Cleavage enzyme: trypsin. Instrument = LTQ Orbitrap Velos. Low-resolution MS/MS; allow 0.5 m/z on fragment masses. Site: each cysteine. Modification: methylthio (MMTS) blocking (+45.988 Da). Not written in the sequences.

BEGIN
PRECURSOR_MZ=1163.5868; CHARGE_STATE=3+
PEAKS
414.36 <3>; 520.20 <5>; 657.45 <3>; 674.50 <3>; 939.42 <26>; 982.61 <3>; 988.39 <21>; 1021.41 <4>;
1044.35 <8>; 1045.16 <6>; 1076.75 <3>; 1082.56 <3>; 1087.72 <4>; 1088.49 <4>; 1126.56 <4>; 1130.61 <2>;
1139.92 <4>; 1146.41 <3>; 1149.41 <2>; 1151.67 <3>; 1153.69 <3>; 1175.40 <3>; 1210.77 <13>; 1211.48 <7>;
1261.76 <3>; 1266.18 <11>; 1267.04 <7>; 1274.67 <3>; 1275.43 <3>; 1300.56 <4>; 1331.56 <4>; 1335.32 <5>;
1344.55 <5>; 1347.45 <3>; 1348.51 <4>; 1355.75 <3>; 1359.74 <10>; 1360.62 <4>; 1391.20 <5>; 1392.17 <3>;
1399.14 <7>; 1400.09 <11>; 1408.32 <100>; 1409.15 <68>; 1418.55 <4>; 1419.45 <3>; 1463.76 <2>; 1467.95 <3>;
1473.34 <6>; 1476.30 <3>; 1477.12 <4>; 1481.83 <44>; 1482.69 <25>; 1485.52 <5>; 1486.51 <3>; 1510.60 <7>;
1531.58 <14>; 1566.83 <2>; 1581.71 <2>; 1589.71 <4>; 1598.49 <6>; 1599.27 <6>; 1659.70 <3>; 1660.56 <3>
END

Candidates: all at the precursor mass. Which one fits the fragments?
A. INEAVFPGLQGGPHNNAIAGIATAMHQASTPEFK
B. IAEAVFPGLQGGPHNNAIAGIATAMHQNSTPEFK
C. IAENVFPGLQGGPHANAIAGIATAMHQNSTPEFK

Chosen: A (INEAVFPGLQGGPHNNAIAGIATAMHQASTPEFK).

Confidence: 99%
Fragment matches:
m/z 520.20: y4
m/z 1044.35: y9
m/z 1175.40: y10
m/z 1347.45: y12
m/z 1418.55: y13
m/z 1659.70: y16
m/z 1153.69: y22^2
m/z 1210.77: y24^2
m/z 1274.67: y25^2
m/z 1359.74: y27^2
m/z 1408.32: y28^2
m/z 939.42: y28^3
m/z 1481.83: y29^2
m/z 988.39: y29^3
m/z 1566.83: y31^2
m/z 1126.56: b11
m/z 1355.75: b27^2
m/z 1391.20: b28^2
m/z 1531.58: y14 or b15
m/z 1045.16: y9 iso1
m/z 1419.45: y13 iso1
m/z 1660.56: y16 iso1